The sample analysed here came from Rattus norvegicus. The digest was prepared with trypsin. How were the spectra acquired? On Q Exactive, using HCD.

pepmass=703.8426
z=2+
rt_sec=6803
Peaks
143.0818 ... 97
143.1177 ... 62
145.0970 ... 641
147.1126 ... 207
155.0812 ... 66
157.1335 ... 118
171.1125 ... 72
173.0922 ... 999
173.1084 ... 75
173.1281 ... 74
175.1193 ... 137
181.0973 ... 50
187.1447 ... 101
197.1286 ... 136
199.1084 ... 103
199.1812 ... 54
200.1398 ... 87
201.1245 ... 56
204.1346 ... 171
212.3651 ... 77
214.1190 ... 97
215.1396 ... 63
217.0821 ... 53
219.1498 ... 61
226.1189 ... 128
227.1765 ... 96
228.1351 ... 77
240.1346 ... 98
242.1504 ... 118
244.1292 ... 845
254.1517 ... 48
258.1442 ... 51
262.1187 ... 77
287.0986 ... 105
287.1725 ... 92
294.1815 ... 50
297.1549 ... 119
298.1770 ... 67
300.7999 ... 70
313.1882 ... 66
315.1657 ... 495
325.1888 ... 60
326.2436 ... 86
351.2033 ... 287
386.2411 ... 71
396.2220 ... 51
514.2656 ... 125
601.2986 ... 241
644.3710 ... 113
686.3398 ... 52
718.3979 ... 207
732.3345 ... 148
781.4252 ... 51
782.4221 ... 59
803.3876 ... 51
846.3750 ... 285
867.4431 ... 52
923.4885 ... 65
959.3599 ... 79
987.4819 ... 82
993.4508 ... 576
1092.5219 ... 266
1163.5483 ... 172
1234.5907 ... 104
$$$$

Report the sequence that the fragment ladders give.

Neutral precursor mass: 1405.671 Da, from m/z 703.8426 at charge 2+.

y series, C-terminal end first, starting from the mass of water plus a proton (19.018):
y1 147.1126: +128.0948 = K
y2 204.1346: +57.0220 = G
y3 351.2033: +147.0687 = F
y4 514.2656: +163.0623 = Y
y5 601.2986: +87.0330 = S
y6 732.3345: +131.0359 = M
y7 846.3750: +114.0405 = N
y8 993.4508: +147.0758 = F
y9 1092.5219: +99.0711 = V
y10 1163.5483: +71.0264 = A
y11 1234.5907: +71.0424 = A
From the last y ion to the whole peptide (MH+): 172.09 = a gap consistent with A + T

With a proton (1.007) as the starting point, the b ladder from the N-terminus reads:
b2 173.0922: +172.0849 = a gap consistent with A + T
b3 244.1292: +71.0370 = A
b4 315.1657: +71.0365 = A

Putting the steps together: [172.0849]AAVFNMSYFGK. This is not a full sequence.

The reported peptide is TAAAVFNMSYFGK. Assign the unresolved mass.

172.0849 = TA (calculated 172.085)
The peptide's calculated mass is 1405.670 Da.

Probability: 0.99
Peak labels: 143.0818 [int(AA)], 143.1177 [int(AV-CO)], 145.0970 [a2], 147.1126 [y1], 155.0812 [b2-H2O], 171.1125 [int(AV)], 173.0922 [b2], 204.1346 [y2], 214.1190 [int(AAA)], 226.1189 [b3-H2O], 242.1504 [int(AAV)], 244.1292 [b3], 262.1187 [int(FN)], 287.1725 [a4], 297.1549 [b4-H2O], 313.1882 [int(AAAV)], 315.1657 [b4], 351.2033 [y3], 396.2220 [b5-H2O], 514.2656 [y4], 601.2986 [y5], 732.3345 [y6], 846.3750 [y7], 993.4508 [y8], 1092.5219 [y9], 1163.5483 [y10], 1234.5907 [y11]